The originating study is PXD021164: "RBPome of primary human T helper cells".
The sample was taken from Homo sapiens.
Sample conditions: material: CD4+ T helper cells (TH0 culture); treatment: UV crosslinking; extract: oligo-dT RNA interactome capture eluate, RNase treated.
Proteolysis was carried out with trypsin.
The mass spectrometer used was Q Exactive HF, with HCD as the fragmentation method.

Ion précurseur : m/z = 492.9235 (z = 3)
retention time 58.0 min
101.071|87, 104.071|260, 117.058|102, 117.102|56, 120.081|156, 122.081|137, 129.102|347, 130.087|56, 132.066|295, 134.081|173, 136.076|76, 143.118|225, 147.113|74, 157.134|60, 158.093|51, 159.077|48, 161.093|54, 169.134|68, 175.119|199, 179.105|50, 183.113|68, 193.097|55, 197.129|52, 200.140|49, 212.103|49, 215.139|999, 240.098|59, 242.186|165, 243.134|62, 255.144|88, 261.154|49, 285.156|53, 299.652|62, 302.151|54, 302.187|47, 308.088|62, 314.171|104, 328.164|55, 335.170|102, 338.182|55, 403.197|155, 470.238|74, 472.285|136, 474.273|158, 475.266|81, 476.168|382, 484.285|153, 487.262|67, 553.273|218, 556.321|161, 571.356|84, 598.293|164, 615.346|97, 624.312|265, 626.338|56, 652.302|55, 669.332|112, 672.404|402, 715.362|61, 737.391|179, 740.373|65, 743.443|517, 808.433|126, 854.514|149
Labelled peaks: 175.12 = y1 +R, 338.18 = y2 +Y, 553.27 = y4 +SQ, 624.31 = y5 +A, 737.39 = y6 +L, 808.43 = y7 +A, 285.16 = b2 +[Carbamidomethyl]-LN, 470.24 = b4 +GQ, 598.29 = b5 +Q, 669.33 = b6 +A, 740.37 = b7 +A, 158.09 = y1-NH3, 652.30 = b6-NH3, 143.12 = a1, 328.16 = int QQA, 101.07 = imm Q, 136.08 = imm Y
Sequence: [Carbamidomethyl]-LNGQQAALASQYR (moderate, 65%)
Observed mass: 1475.749 Da